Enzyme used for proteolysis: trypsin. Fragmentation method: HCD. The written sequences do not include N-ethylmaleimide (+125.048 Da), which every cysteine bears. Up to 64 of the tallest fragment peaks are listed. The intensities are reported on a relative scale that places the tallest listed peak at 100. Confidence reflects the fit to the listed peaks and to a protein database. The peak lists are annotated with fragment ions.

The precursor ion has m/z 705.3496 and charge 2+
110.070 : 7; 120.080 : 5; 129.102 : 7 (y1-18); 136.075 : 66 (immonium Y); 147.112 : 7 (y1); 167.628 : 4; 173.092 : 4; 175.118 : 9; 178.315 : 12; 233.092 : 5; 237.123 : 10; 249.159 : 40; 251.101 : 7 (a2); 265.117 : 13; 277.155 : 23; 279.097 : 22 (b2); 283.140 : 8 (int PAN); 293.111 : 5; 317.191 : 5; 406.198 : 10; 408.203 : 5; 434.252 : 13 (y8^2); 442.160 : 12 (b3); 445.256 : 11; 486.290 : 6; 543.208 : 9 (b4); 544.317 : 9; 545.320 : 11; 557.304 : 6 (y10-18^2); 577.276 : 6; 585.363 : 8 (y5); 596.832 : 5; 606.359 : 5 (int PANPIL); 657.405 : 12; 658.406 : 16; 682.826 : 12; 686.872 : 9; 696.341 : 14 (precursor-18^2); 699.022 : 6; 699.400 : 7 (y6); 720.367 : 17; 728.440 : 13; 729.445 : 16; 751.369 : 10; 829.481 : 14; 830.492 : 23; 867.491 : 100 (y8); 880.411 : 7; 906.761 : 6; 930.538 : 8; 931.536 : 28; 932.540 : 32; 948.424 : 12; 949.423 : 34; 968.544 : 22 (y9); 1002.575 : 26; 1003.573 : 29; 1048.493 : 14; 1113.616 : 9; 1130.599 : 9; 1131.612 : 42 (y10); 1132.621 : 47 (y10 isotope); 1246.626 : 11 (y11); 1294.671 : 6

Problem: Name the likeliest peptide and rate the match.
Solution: YDYTPANPILDK
ID confidence: 0.99

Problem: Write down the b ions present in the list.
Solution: b2, b3 and b4.

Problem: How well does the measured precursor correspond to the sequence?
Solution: Calc. m/z 705.3510, error -2.0 ppm.

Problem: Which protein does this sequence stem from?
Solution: RHTO0S02e09384g1_1 (RHTO0S_02e09384g, A0A061AQL4, Rhodotorula toruloides), residues 269 to 280; the same sequence is also encoded elsewhere (other genes: 1).